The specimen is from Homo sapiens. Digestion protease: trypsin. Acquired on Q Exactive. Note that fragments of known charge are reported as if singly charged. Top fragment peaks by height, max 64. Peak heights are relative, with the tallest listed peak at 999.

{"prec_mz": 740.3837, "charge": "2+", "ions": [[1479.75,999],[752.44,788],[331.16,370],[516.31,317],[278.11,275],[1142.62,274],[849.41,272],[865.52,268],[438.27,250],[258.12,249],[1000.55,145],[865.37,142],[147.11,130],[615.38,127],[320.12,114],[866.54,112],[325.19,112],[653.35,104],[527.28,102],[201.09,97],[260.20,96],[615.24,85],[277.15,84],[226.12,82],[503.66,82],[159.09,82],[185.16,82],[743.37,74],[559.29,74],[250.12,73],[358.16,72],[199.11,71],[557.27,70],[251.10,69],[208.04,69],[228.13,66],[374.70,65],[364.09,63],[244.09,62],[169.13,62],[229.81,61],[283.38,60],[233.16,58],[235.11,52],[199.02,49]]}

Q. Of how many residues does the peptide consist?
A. The peptide is 13 residues long.

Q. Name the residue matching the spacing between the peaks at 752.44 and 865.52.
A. Observed difference: 113.08. Matching residue: leucine or isoleucine (L/I). Residue mass: 113.08.

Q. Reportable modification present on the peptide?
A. No, none.

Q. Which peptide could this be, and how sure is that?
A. SSYNYIHVGAQLK
Match confidence: 0.99

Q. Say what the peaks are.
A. 147.11 y1; 260.20 y2; 516.31 y5; 615.38 y6; 752.44 y7; 865.52 y8; 1142.62 y10; 653.35 y11(2+); 615.24 b5; 865.37 b7; 320.12 b3-H2O; 1479.75 parent; 228.13 int VGA

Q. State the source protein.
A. Unconventional myosin-Id (MYO1D, O94832), residues 226 to 238.